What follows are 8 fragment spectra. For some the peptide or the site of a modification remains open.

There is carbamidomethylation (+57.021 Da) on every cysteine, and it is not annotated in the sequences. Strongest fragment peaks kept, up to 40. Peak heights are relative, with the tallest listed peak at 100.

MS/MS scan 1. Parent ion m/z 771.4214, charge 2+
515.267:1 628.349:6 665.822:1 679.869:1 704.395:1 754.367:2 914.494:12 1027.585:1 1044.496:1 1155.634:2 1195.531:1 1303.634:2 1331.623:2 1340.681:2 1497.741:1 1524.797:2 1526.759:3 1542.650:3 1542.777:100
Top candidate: AIMAQLPQEQK[hydroxyisobutyryl]AK [very low]; or AIMAQLPQEQKAK[hydroxyisobutyryl] [very low]
Assigned peaks for the leading candidate: 515.27 = b5, 628.35 = b6, 914.49 = y7, 1027.59 = y8, 1155.63 = y9, 1340.68 = y11-NH3

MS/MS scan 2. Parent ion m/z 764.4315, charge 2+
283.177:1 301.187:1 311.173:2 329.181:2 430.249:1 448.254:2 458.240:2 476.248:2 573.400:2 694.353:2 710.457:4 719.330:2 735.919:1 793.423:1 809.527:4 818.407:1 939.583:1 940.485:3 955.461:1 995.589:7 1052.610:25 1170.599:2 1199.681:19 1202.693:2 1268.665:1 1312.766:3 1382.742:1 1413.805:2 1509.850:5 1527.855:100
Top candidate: GGTLFGGEVHK[hydroxyisobutyryl]VIK [high]
Mods: hydroxyisobutyrylation on K11 | Precursor error: +1.8 ppm | Stretches of unproven order: G7-E8, K11-V12, I13-K14
Assigned peaks: 301.19 = a4, 311.17 = b4-H2O, 329.18 = b4, 448.25 = a5, 458.24 = b5-H2O, 476.25 = b5, 573.40 = y4, 710.46 = y5, 719.33 = b8, 735.92 = y13^2, 809.53 = y6, 818.41 = b9, 955.46 = b10, 995.59 = y8, 1052.61 = y9, 1199.68 = y10, 1268.67 = b12, 1312.77 = y11, 1413.81 = y12, 1527.86 = precursor

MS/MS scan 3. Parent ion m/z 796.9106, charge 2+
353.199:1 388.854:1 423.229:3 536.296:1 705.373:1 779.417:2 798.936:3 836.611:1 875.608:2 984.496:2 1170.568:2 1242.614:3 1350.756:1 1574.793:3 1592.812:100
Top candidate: HK[hydroxyisobutyryl]AWGLDYLFEK [low]
Assigned peaks: 423.23 = b3, 779.42 = b6, 984.50 = y8, 1170.57 = y9, 1592.81 = precursor

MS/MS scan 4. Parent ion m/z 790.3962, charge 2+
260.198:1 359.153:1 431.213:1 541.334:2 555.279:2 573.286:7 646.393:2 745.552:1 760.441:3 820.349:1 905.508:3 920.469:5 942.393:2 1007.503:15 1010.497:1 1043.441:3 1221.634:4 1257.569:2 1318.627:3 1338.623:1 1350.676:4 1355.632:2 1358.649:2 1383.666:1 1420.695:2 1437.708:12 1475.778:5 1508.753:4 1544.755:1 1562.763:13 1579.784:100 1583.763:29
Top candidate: AASEK[hydroxyisobutyryl]SCNCLLLK [high]
Mods: hydroxyisobutyrylation on K5 | Precursor error: +2.1 ppm | Stretches of unproven order: C9-L11, L12-K13
Assigned peaks: 260.20 = y2, 359.15 = b4, 431.21 = SEK[hydroxyisobutyryl] internal, 555.28 = b5-H2O, 573.29 = b5, 646.39 = y5, 760.44 = y6, 820.35 = b7, 920.47 = y7, 1007.50 = y8, 1221.63 = y9, 1350.68 = y10, 1420.70 = y11-NH3, 1437.71 = y11, 1508.75 = y12, 1579.78 = precursor

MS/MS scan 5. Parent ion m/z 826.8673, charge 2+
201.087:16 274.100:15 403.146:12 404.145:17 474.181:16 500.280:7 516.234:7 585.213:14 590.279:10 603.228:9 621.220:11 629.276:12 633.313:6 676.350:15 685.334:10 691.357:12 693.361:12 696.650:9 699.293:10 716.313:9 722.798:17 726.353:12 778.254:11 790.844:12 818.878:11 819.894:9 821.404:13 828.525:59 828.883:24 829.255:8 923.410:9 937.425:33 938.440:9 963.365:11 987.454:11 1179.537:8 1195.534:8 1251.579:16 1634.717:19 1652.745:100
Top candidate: SDAEAEIDMENSK[hydroxyisobutyryl]K [very low]; or SDAEAEIDMENSKK[hydroxyisobutyryl] [very low]
Assigned peaks for the leading candidate: 274.10 = b3, 403.15 = b4, 474.18 = b5, 585.21 = b6-H2O, 590.28 = y9^2, 603.23 = b6, 691.36 = y5, 716.31 = b7, 937.43 = y7, 1179.54 = y9

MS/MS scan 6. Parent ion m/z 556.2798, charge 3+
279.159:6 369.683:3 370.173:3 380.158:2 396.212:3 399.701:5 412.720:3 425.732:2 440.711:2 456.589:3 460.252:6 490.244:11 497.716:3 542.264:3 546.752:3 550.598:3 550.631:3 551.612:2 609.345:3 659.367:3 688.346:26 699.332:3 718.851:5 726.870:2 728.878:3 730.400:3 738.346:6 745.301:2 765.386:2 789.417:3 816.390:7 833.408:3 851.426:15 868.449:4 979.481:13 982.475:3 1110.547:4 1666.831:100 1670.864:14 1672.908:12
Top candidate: VDGHK[hydroxyisobutyryl]DIQMPDGIR [low]
Assigned peaks: 279.16 = y5^2, 399.70 = y7-H2O^2, 460.25 = y4, 490.24 = b8^2, 546.75 = b9-H2O^2, 550.60 = precursor-NH3^3, 688.35 = y6, 726.87 = y12^2, 738.35 = b6, 816.39 = y7, 833.41 = b7-H2O, 851.43 = b7, 979.48 = b8, 1110.55 = b9, 1666.83 = precursor

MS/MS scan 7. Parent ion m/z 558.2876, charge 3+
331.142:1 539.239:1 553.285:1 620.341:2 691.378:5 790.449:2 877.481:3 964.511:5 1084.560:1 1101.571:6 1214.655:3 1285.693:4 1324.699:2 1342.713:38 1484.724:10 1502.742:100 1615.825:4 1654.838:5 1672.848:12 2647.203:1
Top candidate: GLCGAIHSSVAK[hydroxyisobutyryl]QMK [high]
Mods: hydroxyisobutyrylation on K12 | Precursor error: -1.6 ppm | Stretches of unproven order: K12-K15
Assigned peaks: 331.14 = b3, 620.34 = y4, 691.38 = y5, 790.45 = y6, 877.48 = y7, 964.51 = y8, 1101.57 = y9, 1214.66 = y10, 1285.69 = y11, 1324.70 = y12-H2O, 1342.71 = y12, 1484.72 = y13-H2O, 1502.74 = y13, 1615.83 = y14, 1672.85 = precursor

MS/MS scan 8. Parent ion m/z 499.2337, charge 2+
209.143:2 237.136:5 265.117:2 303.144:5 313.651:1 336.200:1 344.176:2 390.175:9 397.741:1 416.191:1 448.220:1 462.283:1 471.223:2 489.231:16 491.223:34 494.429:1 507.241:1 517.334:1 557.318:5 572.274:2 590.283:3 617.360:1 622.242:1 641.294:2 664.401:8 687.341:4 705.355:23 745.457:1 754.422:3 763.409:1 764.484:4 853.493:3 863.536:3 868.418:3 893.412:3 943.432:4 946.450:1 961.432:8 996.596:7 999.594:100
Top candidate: EYK[hydroxyisobutyryl]TSFH [high]
Mods: hydroxyisobutyrylation on K3 | Precursor error: -2.4 ppm | Stretches of unproven order: F6-H7
Assigned peaks: 265.12 = a2, 303.14 = y2, 344.18 = y5-H2O^2, 390.18 = y3, 489.23 = b3-H2O, 491.22 = y4, 507.24 = b3, 590.28 = b4-H2O, 687.34 = y5-H2O, 705.36 = y5, 868.42 = y6

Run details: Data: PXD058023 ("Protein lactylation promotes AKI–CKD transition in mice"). This sample is of Mus musculus origin. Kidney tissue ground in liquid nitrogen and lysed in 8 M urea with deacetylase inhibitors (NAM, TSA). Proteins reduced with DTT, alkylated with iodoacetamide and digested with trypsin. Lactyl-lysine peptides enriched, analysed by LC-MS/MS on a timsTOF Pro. The digestion used trypsin. Data acquired on timsTOF Pro. Where isotope peaks gave a fragment's charge, it was converted to its singly charged m/z.